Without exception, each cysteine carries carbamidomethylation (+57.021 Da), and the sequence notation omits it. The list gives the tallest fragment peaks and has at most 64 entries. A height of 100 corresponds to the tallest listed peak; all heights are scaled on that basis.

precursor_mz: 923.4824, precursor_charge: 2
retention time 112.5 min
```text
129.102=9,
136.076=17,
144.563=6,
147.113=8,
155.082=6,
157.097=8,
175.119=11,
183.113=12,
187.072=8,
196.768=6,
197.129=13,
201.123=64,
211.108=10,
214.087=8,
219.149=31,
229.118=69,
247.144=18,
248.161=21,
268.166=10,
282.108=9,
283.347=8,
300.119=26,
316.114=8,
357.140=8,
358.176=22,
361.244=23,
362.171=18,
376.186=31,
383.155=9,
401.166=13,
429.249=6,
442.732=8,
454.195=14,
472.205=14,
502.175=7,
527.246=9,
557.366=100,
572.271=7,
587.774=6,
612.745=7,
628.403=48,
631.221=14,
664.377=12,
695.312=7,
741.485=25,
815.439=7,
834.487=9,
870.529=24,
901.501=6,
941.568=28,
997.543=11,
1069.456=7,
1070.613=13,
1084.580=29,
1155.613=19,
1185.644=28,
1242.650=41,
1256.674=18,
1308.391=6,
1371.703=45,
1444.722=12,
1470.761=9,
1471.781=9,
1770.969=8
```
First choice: EVFVDADEAEIAPVLTK (99%)
Mods: none
Calculated mass: 1844.9408 Da
Error: +5.1 ppm
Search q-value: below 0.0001
Observed mass: 1844.950 Da
Fragment annotation: 129.10 is y_1-H2O | 147.11 is y_1 | 187.07 is int(DA) | 197.13 is int(PV) | 201.12 is a_2 | 211.11 is b_2-H2O | 219.15 is int(VF-CO) | 229.12 is b_2 | 247.14 is int(VF) | 248.16 is y_2 | 268.17 is int(APV) | 316.11 is int(ADE) | 358.18 is b_3-H2O | 361.24 is y_3 | 362.17 is int(FVD) | 376.19 is b_3 | 401.17 is int(VDAD) | 557.37 is y_5 | 572.27 is b_5-H2O | 628.40 is y_6 | 741.49 is y_7 | 870.53 is y_8 | 941.57 is y_9 | 1070.61 is y_10 | 1185.64 is y_11 | 1256.67 is y_12 | 1371.70 is y_13 | 1470.76 is y_14

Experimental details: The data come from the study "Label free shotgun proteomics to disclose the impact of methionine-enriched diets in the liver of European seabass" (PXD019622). The biological source of the sample is Dicentrarchus labrax. Sample conditions: material: liver; time: 85 days of feeding. Digestion: trypsin. The measurements were made on Q Exactive.